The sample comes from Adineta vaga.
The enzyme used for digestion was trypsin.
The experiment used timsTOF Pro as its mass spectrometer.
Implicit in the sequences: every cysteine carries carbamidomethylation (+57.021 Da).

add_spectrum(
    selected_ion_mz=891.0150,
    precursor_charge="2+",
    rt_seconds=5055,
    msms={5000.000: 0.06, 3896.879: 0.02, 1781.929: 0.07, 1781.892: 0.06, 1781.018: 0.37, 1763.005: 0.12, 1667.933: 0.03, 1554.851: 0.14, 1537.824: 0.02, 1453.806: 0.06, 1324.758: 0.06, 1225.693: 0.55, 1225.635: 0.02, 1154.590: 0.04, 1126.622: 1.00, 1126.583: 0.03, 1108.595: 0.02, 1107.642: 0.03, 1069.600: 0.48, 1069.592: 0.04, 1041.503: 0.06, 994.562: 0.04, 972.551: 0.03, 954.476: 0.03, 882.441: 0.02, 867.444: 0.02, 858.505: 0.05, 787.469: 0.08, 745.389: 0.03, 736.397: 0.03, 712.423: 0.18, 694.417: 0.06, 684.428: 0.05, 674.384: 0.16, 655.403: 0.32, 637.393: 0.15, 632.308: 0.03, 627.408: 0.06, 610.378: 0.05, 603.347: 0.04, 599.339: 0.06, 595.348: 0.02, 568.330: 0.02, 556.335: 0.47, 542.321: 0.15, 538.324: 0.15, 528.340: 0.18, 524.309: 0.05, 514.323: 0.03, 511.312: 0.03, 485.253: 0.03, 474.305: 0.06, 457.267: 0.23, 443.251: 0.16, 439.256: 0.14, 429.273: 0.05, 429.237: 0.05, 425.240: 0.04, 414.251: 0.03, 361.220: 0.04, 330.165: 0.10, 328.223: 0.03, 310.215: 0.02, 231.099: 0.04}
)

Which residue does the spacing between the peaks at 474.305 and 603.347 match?
Gap 129.042: glutamate (E), residue mass 129.043.

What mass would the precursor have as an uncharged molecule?
Computed: 1780.015 Da. Method: (m/z − 1.00728) × 2.

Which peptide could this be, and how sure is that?
LLTEVVGPNAIAEIVSR (confidence 99%)

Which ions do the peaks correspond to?
231.099: TE internal
310.215: b3-H2O
328.223: b3
330.165: TEV internal
361.220: y3
429.237: TEVV internal
429.273: a4
439.256: b4-H2O
443.251: LTEV internal
457.267: b4
474.305: y4
528.340: a5
538.324: b5-H2O
556.335: b5
603.347: y5
627.408: a6
637.393: b6-H2O
655.403: b6
674.384: y6
684.428: a7
694.417: b7-H2O
712.423: b7
787.469: y7
858.505: y8
972.551: y9
994.562: b10
1069.600: y10
1107.642: b11
1126.622: y11
1225.693: y12
1324.758: y13
1453.806: y14
1537.824: y15-NH3
1554.851: y15
1667.933: y16
1781.018: parent

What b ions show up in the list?
b3, b4, b5, b6, b7, b10 and b11.

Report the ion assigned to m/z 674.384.
m/z 674.384 is labelled y6, which refers to the last 6 residues (AEIVSR), charge 1+.